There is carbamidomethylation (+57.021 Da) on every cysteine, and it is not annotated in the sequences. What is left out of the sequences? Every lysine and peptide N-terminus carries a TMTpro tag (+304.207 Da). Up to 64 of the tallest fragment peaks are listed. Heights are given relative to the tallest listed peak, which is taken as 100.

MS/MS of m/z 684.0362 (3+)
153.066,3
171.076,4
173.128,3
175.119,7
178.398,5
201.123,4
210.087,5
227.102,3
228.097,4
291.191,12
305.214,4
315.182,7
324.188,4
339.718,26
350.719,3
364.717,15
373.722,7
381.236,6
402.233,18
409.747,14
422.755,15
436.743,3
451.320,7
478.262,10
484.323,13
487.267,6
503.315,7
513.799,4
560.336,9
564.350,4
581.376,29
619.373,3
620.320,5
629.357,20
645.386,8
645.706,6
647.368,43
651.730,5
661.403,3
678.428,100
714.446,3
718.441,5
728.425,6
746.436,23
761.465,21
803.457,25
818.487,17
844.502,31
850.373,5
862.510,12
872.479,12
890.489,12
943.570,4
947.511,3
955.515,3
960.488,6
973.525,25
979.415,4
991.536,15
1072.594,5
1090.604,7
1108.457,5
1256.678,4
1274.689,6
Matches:
#1 PTGSVGSTVTT[+79.9663]PPPLVR	high
Modifications: phosphorylation on T11
Chemical formula: C81[13C]7H150N21[15N]2O30P
Precursor error: +1.7 ppm
Share of listed intensity explained: 66%
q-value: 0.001
Organism: Homo sapiens
Ions assigned:
153.066,3 "?"
171.076,4 "?"
173.128,3 "internal TV-CO"
175.119,7 "y_1"
178.398,5 "?"
201.123,4 "internal TV"
210.087,5 "?"
227.102,3 "?"
228.097,4 "?"
291.191,12 "y_5^2"
305.214,4 "cleaved tag"
315.182,7 "?"
324.188,4 "?"
339.718,26 "y_6^2"
350.719,3 "?"
364.717,15 "?"
373.722,7 "?"
381.236,6 "y_7-H3PO4^2"
402.233,18 "?"
409.747,14 "?"
422.755,15 "?"
436.743,3 "?"
451.320,7 "?"
478.262,10 "?"
484.323,13 "y_4"
487.267,6 "?"
503.315,7 "b_2"
513.799,4 "?"
560.336,9 "b_3"
564.350,4 "y_5-NH3"
581.376,29 "y_5"
619.373,3 "a_4"
620.320,5 "?"
629.357,20 "b_4-H2O"
645.386,8 "?"
645.706,6 "?"
647.368,43 "b_4"
651.730,5 "?"
661.403,3 "y_6-NH3"
678.428,100 "y_6"
714.446,3 "?"
718.441,5 "a_5"
728.425,6 "b_5-H2O"
746.436,23 "b_5"
761.465,21 "y_7-H3PO4"
803.457,25 "b_6"
818.487,17 "?"
844.502,31 "?"
850.373,5 "?"
862.510,12 "y_8-H3PO4"
872.479,12 "b_7-H2O"
890.489,12 "b_7"
943.570,4 "?"
947.511,3 "?"
955.515,3 "?"
960.488,6 "y_8"
973.525,25 "b_8-H2O"
979.415,4 "?"
991.536,15 "b_8"
1072.594,5 "b_9-H2O"
1090.604,7 "b_9"
1108.457,5 "?"
1256.678,4 "?"
1274.689,6 "b_11-H3PO4"

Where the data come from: Organism: Homo sapiens. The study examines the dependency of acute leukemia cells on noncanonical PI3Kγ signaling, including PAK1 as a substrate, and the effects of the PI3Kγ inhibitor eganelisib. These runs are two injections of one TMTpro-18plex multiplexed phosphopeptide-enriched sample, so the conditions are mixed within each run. The protease used was trypsin. Note that the data were acquired on Orbitrap Fusion Lumos with HCD fragmentation.